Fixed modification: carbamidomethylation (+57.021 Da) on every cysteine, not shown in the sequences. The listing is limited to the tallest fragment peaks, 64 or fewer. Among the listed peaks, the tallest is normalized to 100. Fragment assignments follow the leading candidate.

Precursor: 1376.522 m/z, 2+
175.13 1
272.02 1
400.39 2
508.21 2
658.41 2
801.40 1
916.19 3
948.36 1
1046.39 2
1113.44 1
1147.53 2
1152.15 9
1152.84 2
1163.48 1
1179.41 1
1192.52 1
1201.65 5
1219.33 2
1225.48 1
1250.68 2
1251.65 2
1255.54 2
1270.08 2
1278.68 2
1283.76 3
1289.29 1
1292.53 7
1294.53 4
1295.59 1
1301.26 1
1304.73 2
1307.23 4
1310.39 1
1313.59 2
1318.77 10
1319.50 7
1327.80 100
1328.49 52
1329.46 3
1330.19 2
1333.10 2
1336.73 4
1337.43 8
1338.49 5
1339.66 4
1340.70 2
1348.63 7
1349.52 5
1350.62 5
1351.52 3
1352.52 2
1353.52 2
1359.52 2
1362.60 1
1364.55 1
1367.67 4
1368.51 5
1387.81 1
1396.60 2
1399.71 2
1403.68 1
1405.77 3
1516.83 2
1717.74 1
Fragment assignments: -
Proposed peptides: no reliable match
Neutral mass: 2751.029 Da

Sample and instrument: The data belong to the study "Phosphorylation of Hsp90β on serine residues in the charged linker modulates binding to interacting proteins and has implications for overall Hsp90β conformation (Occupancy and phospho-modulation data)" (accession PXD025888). The sample was prepared from Homo sapiens. Source instrument: Orbitrap Fusion. Fragments were measured at unit resolution, so match them within 0.5 m/z.